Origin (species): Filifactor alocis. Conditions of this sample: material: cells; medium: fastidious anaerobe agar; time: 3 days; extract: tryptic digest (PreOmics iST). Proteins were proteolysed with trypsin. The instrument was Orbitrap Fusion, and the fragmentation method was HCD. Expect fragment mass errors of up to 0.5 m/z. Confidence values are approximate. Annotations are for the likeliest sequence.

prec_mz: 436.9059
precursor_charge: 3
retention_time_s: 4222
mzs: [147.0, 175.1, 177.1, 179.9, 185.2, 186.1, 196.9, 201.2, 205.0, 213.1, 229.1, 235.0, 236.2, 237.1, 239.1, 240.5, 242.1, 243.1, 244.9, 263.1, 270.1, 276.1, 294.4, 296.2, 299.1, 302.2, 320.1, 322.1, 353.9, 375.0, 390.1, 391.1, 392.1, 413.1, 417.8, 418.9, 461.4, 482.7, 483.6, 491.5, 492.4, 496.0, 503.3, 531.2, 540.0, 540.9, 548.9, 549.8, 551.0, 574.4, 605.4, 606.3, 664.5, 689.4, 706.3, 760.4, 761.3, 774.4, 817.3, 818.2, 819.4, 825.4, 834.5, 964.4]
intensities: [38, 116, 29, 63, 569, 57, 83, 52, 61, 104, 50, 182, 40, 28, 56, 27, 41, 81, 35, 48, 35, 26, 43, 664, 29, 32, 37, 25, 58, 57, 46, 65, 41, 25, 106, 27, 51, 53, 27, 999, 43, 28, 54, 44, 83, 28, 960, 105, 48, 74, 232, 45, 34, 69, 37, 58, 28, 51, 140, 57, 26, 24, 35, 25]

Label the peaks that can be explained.
m/z 175.1: y1
m/z 185.2: a2
m/z 213.1: b2
m/z 296.2: y4++
m/z 322.1: y2
m/z 353.9: y5++
m/z 417.8: y7++
m/z 491.5: y8++
m/z 540.0: y9-H2O++
m/z 548.9: y9++
m/z 605.4: y10++
m/z 706.3: y5
m/z 817.3: y7-NH3
m/z 818.2: y7-NH3 M+1
m/z 834.5: y7

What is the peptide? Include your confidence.
VIDFGADIRFR
Conf.: 99%

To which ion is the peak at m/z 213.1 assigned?
The m/z 213.1 peak is b2, meaning the first 2 residues (VI), charge 1+.